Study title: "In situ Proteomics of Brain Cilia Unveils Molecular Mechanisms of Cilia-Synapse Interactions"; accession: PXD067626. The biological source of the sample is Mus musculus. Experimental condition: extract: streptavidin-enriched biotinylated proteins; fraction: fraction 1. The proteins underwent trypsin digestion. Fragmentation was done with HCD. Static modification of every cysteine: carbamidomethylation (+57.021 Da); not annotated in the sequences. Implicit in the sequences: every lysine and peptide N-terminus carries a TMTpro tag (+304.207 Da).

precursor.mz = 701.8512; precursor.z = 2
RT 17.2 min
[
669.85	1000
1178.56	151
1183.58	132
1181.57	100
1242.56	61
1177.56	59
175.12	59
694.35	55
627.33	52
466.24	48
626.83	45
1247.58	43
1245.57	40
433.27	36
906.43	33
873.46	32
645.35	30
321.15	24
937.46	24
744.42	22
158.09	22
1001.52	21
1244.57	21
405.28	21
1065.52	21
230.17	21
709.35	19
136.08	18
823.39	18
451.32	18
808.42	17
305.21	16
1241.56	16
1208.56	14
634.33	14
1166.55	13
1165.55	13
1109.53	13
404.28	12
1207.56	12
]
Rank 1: QM(ox)EVEQYR
ID confidence: 99%
Mods: oxidation on M2; Explained intensity: 64%; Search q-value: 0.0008; From protein: V-type proton ATPase subunit G 2 (Atp6v1g2, Q9WTT4); Protein positions: 41-48; Species: Mus musculus; Specificity: one end was not made by the enzyme
Fragment ions: 136.08 [imm Y] | 158.09 [y1-NH3] | 175.12 [y1] | 305.21 [tag ion] | 321.15 [y2-NH3] | 405.28 [a1] | 433.27 [b1] | 466.24 [y3] | 645.35 [b3-CH4SO] | 669.85 [parent-CH4SO++] | 694.35 [y5] | 709.35 [b3] | 744.42 [b4-CH4SO] | 808.42 [b4] | 823.39 [y6] | 873.46 [b5-CH4SO] | 906.43 [y7-CH4SO] | 937.46 [b5] | 1001.52 [b6-CH4SO] | 1065.52 [b6]